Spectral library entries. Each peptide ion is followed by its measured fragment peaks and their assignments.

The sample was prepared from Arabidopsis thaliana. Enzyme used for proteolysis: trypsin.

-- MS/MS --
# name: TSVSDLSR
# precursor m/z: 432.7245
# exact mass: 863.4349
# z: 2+
#MZ;abundance;ion
141.101;0.01;
143.080;0.03;
147.112;0.03;
158.092;0.03;y1-NH3
159.112;0.09;int SV-CO
161.091;0.22;a2
171.076;0.06;b2-H2O
175.118;0.10;y1
187.107;0.06;int SV
189.086;0.17;b2
201.123;0.02;int LS
203.064;0.01;int SD
223.154;0.02;
226.119;0.02;
237.123;0.02;y4-NH3^2
242.149;0.01;
245.123;0.02;y2-NH3
251.149;0.03;
260.197;0.02;
262.150;0.01;y2
270.143;0.04;b3-H2O
284.122;0.01;
357.175;0.02;b4-H2O
357.216;0.02;
373.204;0.04;
375.233;0.29;y3
478.873;0.02;
490.261;0.18;y4
559.293;0.02;
577.292;1.00;y5
601.338;0.09;
603.308;0.02;
615.333;0.04;
676.359;0.66;y6
745.381;0.03;y7-H2O
763.388;0.28;y7
Confidence in the match: 0.99

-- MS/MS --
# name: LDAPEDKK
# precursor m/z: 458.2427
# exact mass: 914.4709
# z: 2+
#MZ;abundance;ion
147.112;0.06;y1
171.463;0.03;
175.118;0.07;
183.112;0.20;
187.203;0.04;
190.389;0.04;
199.107;0.04;
201.123;0.35;a2
227.100;0.05;
229.118;0.79;b2
235.035;0.04;
244.129;0.05;int DK
246.156;0.11;
269.082;0.09;
273.497;0.05;
275.208;0.32;y2
282.145;0.04;b3-H2O
300.156;0.08;b3
300.315;0.04;
308.668;0.05;y5^2
342.129;0.26;int PED
344.187;0.10;y6^2
357.188;0.05;
364.100;0.05;
374.442;0.06;
375.200;0.09;
390.233;0.12;y3
391.871;0.05;
397.117;0.06;
413.169;0.06;int DAPE
461.907;0.05;
470.225;0.26;int PEDK
519.277;0.09;y4
522.314;0.06;
547.800;0.06;
599.744;0.06;
616.329;1.00;y5
645.236;0.07;
687.363;0.81;y6
802.387;0.87;y7
Confidence in the match: 0.99

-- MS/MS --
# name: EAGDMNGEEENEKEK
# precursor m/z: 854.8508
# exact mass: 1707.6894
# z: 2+
#MZ;abundance;ion
147.113;0.07;y1
155.081;0.07;
173.093;0.17;a2
183.077;0.19;b2-H2O
201.088;0.06;b2
240.135;0.05;
244.094;0.16;int EN
246.092;0.07;int MN
258.146;0.21;y2-H2O
276.157;0.19;y2
309.117;0.23;
327.131;0.19;
355.126;0.80;b4-H2O
373.136;0.21;b4
404.252;0.27;y3
410.168;0.04;
428.178;0.09;
486.167;0.08;b5-H2O
504.178;0.05;b5
533.293;0.05;y4
544.080;0.04;
578.702;0.05;
647.339;0.26;y5
652.284;0.06;
669.285;0.17;
726.815;0.05;
754.810;0.16;y13^2
776.375;0.20;y6
837.842;0.18;
845.845;1.00;parent-H2O^2
905.420;0.43;y7
928.770;0.06;
1034.468;0.09;y8
1074.468;0.09;y9-NH3
1091.488;0.99;y9
1188.507;0.32;y10-NH3
1205.530;0.96;y10
1336.565;0.30;y11
1350.548;0.07;
1508.615;0.15;y13
Confidence in the match: 0.99

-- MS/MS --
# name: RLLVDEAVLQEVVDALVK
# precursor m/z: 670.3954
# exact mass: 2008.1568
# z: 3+
#MZ;abundance;ion
147.112;0.06;y1
242.149;0.10;int LQ
246.181;0.06;y2
258.108;0.06;int QE
300.155;0.03;int EAV
359.264;0.04;y3
371.190;0.04;int LQE
399.225;0.16;b7^2
430.301;0.10;y4
448.760;0.07;b8^2
482.345;0.03;b4
491.777;0.13;y9-H2O^2
498.290;0.03;
513.336;0.05;
545.327;0.12;y5
597.369;0.14;b5
627.334;0.05;
633.853;0.08;b11^2
644.395;0.25;y6
726.410;0.33;b6
743.462;0.28;y7
755.383;0.03;
756.417;0.05;
769.454;0.07;a7
797.448;0.76;b7
811.498;0.05;
827.458;0.06;
854.483;0.05;
868.521;0.25;a8
872.505;0.38;y8
896.515;1.00;b8
951.413;0.04;
983.537;0.19;y9-NH3
1000.562;0.31;y9
1009.598;0.29;b9
1050.486;0.03;
1078.608;0.04;
1113.647;0.18;y10
1137.661;0.06;b10
1266.696;0.07;b11
Confidence in the match: 0.99

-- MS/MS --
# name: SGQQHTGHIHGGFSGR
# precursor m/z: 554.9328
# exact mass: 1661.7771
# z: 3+
#MZ;abundance;ion
145.060;0.06;b2
147.112;0.03;
151.599;0.03;
158.091;0.04;y1-NH3
162.087;0.03;
162.745;0.03;
175.119;0.07;y1
175.556;0.03;
185.164;0.03;
186.086;0.03;int GQ
192.328;0.03;
195.087;0.06;int GH
242.609;0.04;
249.098;0.05;
251.147;0.03;
273.119;0.05;b3
290.146;0.04;
296.135;0.06;int HTG
312.173;0.04;
322.535;0.04;
354.213;0.03;
359.174;0.45;y7^2
400.171;0.05;
431.228;0.26;
466.236;0.05;y4
485.739;0.05;
500.652;0.04;
523.257;0.07;y5
528.268;0.08;
546.271;0.07;
563.275;0.21;y11^2
580.283;1.00;y6
623.305;0.05;
687.827;0.08;
712.504;0.06;
717.342;0.81;y7
805.364;0.08;a8
816.333;0.06;b8-NH3
830.428;0.10;y8
833.365;0.29;b8
Confidence in the match: 0.99